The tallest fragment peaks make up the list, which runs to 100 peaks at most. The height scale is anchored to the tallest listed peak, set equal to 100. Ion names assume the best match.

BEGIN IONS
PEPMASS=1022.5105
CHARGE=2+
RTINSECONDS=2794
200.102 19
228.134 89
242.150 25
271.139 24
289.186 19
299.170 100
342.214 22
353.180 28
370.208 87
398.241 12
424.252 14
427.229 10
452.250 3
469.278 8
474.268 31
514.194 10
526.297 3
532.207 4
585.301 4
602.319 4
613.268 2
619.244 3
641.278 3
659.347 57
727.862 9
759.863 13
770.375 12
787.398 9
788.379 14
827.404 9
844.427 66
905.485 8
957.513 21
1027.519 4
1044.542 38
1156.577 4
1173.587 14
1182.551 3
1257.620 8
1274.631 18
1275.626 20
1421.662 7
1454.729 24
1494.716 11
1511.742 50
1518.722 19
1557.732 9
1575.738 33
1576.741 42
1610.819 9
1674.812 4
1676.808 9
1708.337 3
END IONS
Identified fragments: QA internal = 200.10 | b2 = 228.13 | AAV internal = 242.15 | QAA internal = 271.14 | y3 = 289.19 | b3 = 299.17 | a4 = 342.21 | b4-NH3 = 353.18 | b4 = 370.21 | b5-NH3 = 452.25 | b5 = 469.28 | y5 = 474.27 | b6 = 526.30 | y6-NH3 = 585.30 | y6 = 602.32 | y7 = 659.35 | y15-CH4SO++ = 727.86 | y15++ = 759.86 | y8 = 787.40 | y16++ = 788.38 | y9-NH3 = 827.40 | y9 = 844.43 | y10 = 957.51 | y11-NH3 = 1027.52 | y11 = 1044.54 | y12 = 1173.59 | b13 = 1257.62 | y13 = 1274.63 | y13 isotope = 1275.63 | y14 = 1421.66 | y15-CH4SO = 1454.73 | y16-CH4SO = 1511.74 | y15 = 1518.72 | y16-H2O = 1557.73 | y16 = 1575.74 | y16 isotope = 1576.74 | y17-CH4SO = 1610.82 | y17 = 1674.81
Interpretation: VQAAVGPM[Oxidation]TESLGQGQGQAAK
Estimated confidence: 99%
Modifications: oxidation on M8
Share of listed intensity explained: 90%
Cleavages seen: 16 of 20
Protein match: Apolipoprotein A-II (LOC106605687, A0A1S3RYP1)
Residues: 93-113
Taxon: Salmo salar
Precursor neutral mass: 2043.006 Da
Order not shown by the fragments: V1-Q2, G17-Q18, A19-K21

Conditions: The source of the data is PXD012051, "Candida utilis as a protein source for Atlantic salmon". Taxonomy: Salmo salar. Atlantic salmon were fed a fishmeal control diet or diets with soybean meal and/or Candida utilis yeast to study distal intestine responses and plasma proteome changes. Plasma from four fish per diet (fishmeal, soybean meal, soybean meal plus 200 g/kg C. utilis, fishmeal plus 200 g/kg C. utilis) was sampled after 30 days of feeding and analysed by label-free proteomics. Conditions of this sample: material: blood plasma. The enzyme used for digestion was trypsin. Mass spectrometer used: Q Exactive.